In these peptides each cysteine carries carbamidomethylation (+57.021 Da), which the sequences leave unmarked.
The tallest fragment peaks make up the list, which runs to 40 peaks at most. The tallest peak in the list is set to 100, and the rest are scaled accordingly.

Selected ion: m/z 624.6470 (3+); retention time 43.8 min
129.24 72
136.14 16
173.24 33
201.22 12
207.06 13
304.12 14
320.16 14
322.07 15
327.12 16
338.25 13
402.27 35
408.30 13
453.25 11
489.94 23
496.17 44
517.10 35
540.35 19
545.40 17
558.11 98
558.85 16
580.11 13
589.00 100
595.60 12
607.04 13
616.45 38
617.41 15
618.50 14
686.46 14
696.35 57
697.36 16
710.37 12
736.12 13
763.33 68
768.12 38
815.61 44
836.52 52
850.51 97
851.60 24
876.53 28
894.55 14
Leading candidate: SLHDQDPTKSFVDLNR (99%)
PTMs: none
Formula: C80H126N24O28
Mass error: +1.0 ppm
Matched intensity: 71%
Bond coverage: 11 of 15
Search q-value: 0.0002
Protein: Aspartyl/glutamyl-tRNA(Asn/Gln) amidotransferase subunit B (gatB, A9VWZ8)
Protein positions: 146-161
Measured neutral mass: 1870.919 Da
Residues whose order the peaks leave open: S1-L2, Q5-D6, L14-R16
Peaks accounted for: [(402.27, "y3"), (517.10, "y4"), (616.45, "y5"), (763.33, "y6"), (850.51, "y7"), (489.94, "y8(2+)"), (327.12, "y8(3+)"), (540.35, "y9(2+)"), (589.00, "y10(2+)"), (710.37, "y12(2+)"), (768.12, "y13(2+)"), (836.52, "y14(2+)"), (558.11, "y14(3+)"), (201.22, "b2"), (338.25, "b3"), (453.25, "b4"), (696.35, "b6"), (894.55, "b8"), (736.12, "b13(2+)"), (320.16, "b3-H2O"), (173.24, "a2"), (617.41, "y5 M+1"), (697.36, "b6 M+1"), (851.60, "y7 M+1")]

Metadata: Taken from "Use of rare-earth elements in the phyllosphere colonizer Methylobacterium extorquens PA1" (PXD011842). Species: Methylorubrum extorquens PA1. The sample: strain: PA1; material: bacterial cells. The peptides come from proteins digested with trypsin. Peptides were fragmented with HCD and the spectra were recorded on Orbitrap Fusion. Fragment masses are of low resolution, good to about 0.5 m/z.